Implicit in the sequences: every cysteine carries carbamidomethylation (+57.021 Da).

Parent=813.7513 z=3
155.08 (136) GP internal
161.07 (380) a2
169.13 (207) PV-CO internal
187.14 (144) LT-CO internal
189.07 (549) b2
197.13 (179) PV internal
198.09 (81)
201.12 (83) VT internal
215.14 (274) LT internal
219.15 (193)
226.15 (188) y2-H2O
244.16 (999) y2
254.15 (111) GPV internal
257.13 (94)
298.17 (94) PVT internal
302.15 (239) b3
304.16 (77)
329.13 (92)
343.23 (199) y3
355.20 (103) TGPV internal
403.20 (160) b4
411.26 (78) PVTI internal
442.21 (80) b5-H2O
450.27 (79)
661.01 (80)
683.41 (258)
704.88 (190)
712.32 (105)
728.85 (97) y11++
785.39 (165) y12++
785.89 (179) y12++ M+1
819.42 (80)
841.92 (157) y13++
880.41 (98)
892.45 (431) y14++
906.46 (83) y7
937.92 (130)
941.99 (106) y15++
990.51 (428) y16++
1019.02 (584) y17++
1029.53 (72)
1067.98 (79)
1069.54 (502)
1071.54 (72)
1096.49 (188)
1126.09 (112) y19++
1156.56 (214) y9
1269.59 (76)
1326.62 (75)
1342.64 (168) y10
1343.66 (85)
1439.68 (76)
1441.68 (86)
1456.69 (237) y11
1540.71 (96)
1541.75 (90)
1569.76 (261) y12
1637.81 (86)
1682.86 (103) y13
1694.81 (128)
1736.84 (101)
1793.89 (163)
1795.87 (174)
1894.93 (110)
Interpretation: GMLTGPVTILNWSYYREDVPK
Certainty: secure, 99%
Calculated monoisotopic mass: 2438.2304 Da
Mass error: +0.7 ppm
Bonds covered: 14 of 20
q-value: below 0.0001
Order not fixed by the main ion series: G1-M2, S13-Y14, Y15-D18, P20-K21

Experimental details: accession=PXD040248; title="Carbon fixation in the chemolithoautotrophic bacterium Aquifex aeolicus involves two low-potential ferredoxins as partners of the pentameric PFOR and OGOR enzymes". Organism(s): Aquifex aeolicus. Proteins were subjected to digestion with trypsin. Recorded with HCD fragmentation (instrument: Q Exactive).